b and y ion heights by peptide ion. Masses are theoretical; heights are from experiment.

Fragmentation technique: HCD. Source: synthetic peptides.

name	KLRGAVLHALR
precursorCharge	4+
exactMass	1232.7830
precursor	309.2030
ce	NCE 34
175.119 [61%] <y1+>;
176.120 [4%] <b5+++>;
180.124 [1%] <y3++>;
248.653 [58%] <y4++>;
263.677 [2%] <b5++>;
288.203 [32%] <y2+>;
305.195 [10%] <y5++>;
313.211 [3%] <b6++>;
331.542 [2%] <y9+++>;
354.729 [1%] <y6++>;
359.240 [100%] <y3+>;
369.237 [22%] <y10+++>;
369.753 [1%] <b7++>;
390.248 [1%] <y7++>;
418.759 [1%] <y8++>;
438.282 [1%] <b8++>;
455.309 [1%] <b4+>;
496.299 [31%] <y4+>;
526.346 [1%] <b5+>;
609.383 [10%] <y5+>;
625.414 [3%] <b6+>;
708.452 [1%] <y6+>;
738.498 [1%] <b7+>;
779.489 [1%] <y7+>;
836.510 [1%] <y8+>
$$$$

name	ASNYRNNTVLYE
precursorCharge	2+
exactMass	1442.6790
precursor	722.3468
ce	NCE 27
148.060 [10%] <y1+>;
159.076 [1%] <b2+>;
273.119 [1%] <b3+>;
311.124 [94%] <y2+>;
410.688 [1%] <b7++>;
424.208 [16%] <y3+>;
461.212 [15%] <b8++>;
510.746 [16%] <b9++>;
523.276 [3%] <y4+>;
567.289 [13%] <b10++>;
592.284 [4%] <b5+>;
624.324 [1%] <y5+>;
648.820 [3%] <b11++>;
706.327 [2%] <b6+>;
820.370 [3%] <b7+>;
921.417 [13%] <b8+>;
1008.511 [1%] <y8+>;
1020.486 [72%] <b9+>;
1133.570 [100%] <b10+>;
1171.574 [1%] <y9+>;
1285.617 [1%] <y10+>;
1296.633 [4%] <b11+>
$$$$

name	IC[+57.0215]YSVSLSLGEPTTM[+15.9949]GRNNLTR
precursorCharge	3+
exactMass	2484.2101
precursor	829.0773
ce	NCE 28
175.119 [16%] <y1+>;
274.122 [54%] <b2+>;
590.299 [18%] <y10++>;
638.825 [22%] <y11++>;
731.857 [38%] <y13++>;
788.399 [13%] <y14++>;
823.402 [64%] <b7+>;
831.915 [55%] <y15++>;
888.457 [36%] <y16++>;
931.973 [96%] <y17++>;
981.507 [33%] <y18++>;
1025.023 [39%] <y19++>;
1106.555 [100%] <y20++>;
1186.570 [15%] <y21++>
$$$$

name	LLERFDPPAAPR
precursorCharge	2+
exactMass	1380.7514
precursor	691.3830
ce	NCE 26
175.119 [1%] <y1+>;
227.175 [1%] <b2+>;
272.172 [1%] <y2+>;
414.246 [1%] <y4+>;
512.319 [1%] <b4+>;
513.778 [3%] <y9++>;
608.352 [100%] <y6+>;
774.414 [92%] <b6+>;
1039.557 [2%] <b9+>;
1110.594 [2%] <b10+>
$$$$

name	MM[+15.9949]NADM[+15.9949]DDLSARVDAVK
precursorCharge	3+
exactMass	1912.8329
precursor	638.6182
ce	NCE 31
147.113 [42%] <y1+>;
246.181 [9%] <y2+>;
279.083 [42%] <b2+>;
317.218 [28%] <y3+>;
393.126 [17%] <b3+>;
432.245 [3%] <y4+>;
464.163 [8%] <b4+>;
479.788 [23%] <y9++>;
537.301 [14%] <y10++>;
579.190 [2%] <b5+>;
594.815 [9%] <y11++>;
668.332 [32%] <y12++>;
687.415 [2%] <y6+>;
725.846 [51%] <y13++>;
758.452 [9%] <y7+>;
761.364 [41%] <y14++>;
818.386 [100%] <y15++>;
845.484 [13%] <y8+>;
891.904 [19%] <y16++>;
956.279 [2%] <b8+>;
958.568 [11%] <y9+>;
1073.595 [8%] <y10+>;
1188.622 [6%] <y11+>
$$$$

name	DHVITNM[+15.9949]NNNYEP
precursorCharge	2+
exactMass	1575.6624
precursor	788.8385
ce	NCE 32
116.071 [95%] <y1+>;
245.113 [4%] <y2+>;
253.093 [88%] <b2+>;
352.162 [100%] <b3+>;
414.189 [5%] <b7++>;
465.246 [43%] <b4+>;
528.232 [14%] <b9++>;
566.293 [16%] <b5+>;
585.254 [28%] <b10++>;
666.786 [28%] <b11++>;
680.336 [16%] <b6+>;
827.372 [19%] <b7+>;
941.415 [14%] <b8+>;
1055.458 [16%] <b9+>;
1169.500 [25%] <b10+>;
1332.564 [11%] <b11+>;
1461.606 [7%] <b12+>
$$$$

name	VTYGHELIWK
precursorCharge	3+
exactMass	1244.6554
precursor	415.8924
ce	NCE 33
147.113 [100%] <y1+>;
201.123 [52%] <b2+>;
333.192 [37%] <y2+>;
413.235 [17%] <y6++>;
441.745 [18%] <y7++>;
446.276 [7%] <y3+>;
457.243 [16%] <b8++>;
523.277 [9%] <y8++>;
559.360 [9%] <y4+>;
573.801 [8%] <y9++>;
688.403 [15%] <y5+>;
825.462 [5%] <y6+>;
882.483 [18%] <y7+>
$$$$

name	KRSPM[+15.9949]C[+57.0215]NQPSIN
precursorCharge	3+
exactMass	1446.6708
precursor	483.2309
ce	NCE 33
133.061 [100%] <y1+>;
246.145 [12%] <y2+>;
285.203 [2%] <b2+>;
308.665 [1%] <b5++>;
333.177 [1%] <y3+>;
372.235 [1%] <b3+>;
388.681 [1%] <b6++>;
430.230 [3%] <y4+>;
445.702 [14%] <b7++>;
509.731 [54%] <b8++>;
558.258 [5%] <b9++>;
601.774 [27%] <b10++>;
616.324 [2%] <b5+>;
658.316 [8%] <b11++>;
776.354 [1%] <b6+>;
890.397 [2%] <b7+>;
1018.456 [4%] <b8+>
$$$$